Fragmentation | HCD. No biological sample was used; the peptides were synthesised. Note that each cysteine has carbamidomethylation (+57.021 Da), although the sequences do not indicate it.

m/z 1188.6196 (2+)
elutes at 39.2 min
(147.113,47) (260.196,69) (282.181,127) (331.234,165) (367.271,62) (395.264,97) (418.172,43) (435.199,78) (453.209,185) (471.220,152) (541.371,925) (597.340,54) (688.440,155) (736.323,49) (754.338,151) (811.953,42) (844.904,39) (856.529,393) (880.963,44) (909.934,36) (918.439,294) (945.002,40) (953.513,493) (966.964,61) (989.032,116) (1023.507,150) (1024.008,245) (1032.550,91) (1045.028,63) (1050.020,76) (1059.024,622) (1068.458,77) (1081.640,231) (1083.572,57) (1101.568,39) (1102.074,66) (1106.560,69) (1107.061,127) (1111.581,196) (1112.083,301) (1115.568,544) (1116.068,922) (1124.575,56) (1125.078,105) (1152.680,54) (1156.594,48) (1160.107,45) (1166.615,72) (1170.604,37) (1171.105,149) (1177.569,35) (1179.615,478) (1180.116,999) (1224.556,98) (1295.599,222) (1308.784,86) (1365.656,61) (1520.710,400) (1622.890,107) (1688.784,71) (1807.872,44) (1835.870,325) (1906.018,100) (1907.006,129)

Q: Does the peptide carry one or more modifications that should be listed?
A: No modifications to list.

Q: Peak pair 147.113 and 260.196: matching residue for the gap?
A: The peaks are 113.083 apart, matching leucine or isoleucine (L/I) with residue mass 113.084.

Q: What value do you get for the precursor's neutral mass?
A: The value is 2375.225 Da, the product of (m/z − 1.00728) and 2.

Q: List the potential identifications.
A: GPGTSAPGEGQERAPGAPAFPLAIK [99%]

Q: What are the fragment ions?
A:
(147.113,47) [y(1)] (260.196,69) [y(2)] (282.181,127) [int. PLA] (331.234,165) [y(3)] (367.271,62) [?] (395.264,97) [int. PLAI] (418.172,43) [?] (435.199,78) [?] (453.209,185) [b(6)-H2O] (471.220,152) [b(6)] (541.371,925) [y(5)] (597.340,54) [int. PAFPLA] (688.440,155) [y(6)] (736.323,49) [b(9)-H2O] (754.338,151) [b(9)] (811.953,42) [y(16)++] (844.904,39) [b(19)++] (856.529,393) [y(8)] (880.963,44) [?] (909.934,36) [?] (918.439,294) [b(20)++] (945.002,40) [y(19)-NH3++] (953.513,493) [y(19)++] (966.964,61) [b(21)++] (989.032,116) [y(20)++] (1023.507,150) [b(22)++] (1024.008,245) [b(22)++ 13C] (1032.550,91) [y(21)++] (1045.028,63) [?] (1050.020,76) [b(23)-H2O++] (1059.024,622) [b(23)++] (1068.458,77) [b(12)] (1081.640,231) [y(11)] (1083.572,57) [?] (1101.568,39) [?] (1102.074,66) [?] (1106.560,69) [b(24)-H2O++] (1107.061,127) [b(24)-NH3++] (1111.581,196) [y(23)++] (1112.083,301) [y(23)++ 13C] (1115.568,544) [b(24)++] (1116.068,922) [b(24)++ 13C] (1124.575,56) [?] (1125.078,105) [?] (1152.680,54) [y(12)] (1156.594,48) [?] (1160.107,45) [y(24)++] (1166.615,72) [?] (1170.604,37) [?] (1171.105,149) [?] (1177.569,35) [?] (1179.615,478) [p-H2O++] (1180.116,999) [p-NH3++] (1224.556,98) [b(13)] (1295.599,222) [b(14)] (1308.784,86) [y(13)] (1365.656,61) [?] (1520.710,400) [b(17)] (1622.890,107) [y(16)] (1688.784,71) [?] (1807.872,44) [a(20)] (1835.870,325) [b(20)] (1906.018,100) [y(19)] (1907.006,129) [y(19) 13C]

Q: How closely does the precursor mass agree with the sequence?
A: Theory gives m/z 1188.6190; the error is then +0.5 ppm.